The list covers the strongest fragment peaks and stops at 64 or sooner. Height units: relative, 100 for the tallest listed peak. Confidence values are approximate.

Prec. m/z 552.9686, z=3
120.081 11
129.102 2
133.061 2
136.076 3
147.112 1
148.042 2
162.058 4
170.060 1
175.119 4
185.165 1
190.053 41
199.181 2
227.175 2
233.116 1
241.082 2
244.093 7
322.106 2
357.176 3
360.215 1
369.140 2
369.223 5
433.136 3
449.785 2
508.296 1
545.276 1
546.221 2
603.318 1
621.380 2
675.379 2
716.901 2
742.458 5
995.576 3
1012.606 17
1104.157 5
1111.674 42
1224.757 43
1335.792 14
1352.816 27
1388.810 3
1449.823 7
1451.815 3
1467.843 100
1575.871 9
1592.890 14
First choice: [Acetyl]-M[Oxidation]DQLVNFIIRPPR
Certainty: very strong
Alternative assignments: -
Modifications: acetylation on the N-terminus and oxidation on M1
Elemental formula: C74H121N21O20S
Theoretical neutral mass: 1655.8817 Da
Error: +1.3 ppm
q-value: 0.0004
What each peak is:
120.081 11 immonium F
129.102 2 unknown
133.061 2 unknown
136.076 3 unknown
147.112 1 unknown
148.042 2 unknown
162.058 4 a1
170.060 1 unknown
175.119 4 y1
185.165 1 unknown
190.053 41 b1
199.181 2 int(II-28)
227.175 2 int(II)
233.116 1 unknown
241.082 2 b2-64
244.093 7 int(DQ)
322.106 2 unknown
357.176 3 int(DQL)
360.215 1 unknown
369.140 2 b3-64
369.223 5 y3
433.136 3 b3
449.785 2 y7^2
508.296 1 y4-17
545.276 1 unknown
546.221 2 b4
603.318 1 unknown
621.380 2 y5-17
675.379 2 unknown
716.901 2 unknown
742.458 5 unknown
995.576 3 y8-17
1012.606 17 y8
1104.157 5 unknown
1111.674 42 y9
1224.757 43 y10
1335.792 14 y11-17
1352.816 27 y11
1388.810 3 unknown
1449.823 7 y12-18
1451.815 3 unknown
1467.843 100 y12
1575.871 9 unknown
1592.890 14 unknown

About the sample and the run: Source species: Arabidopsis thaliana. Enzyme used for proteolysis: trypsin. Instrument used: Q Exactive HF. Fragment m/z values are singly charged equivalents where a charge could be assigned, and as recorded otherwise.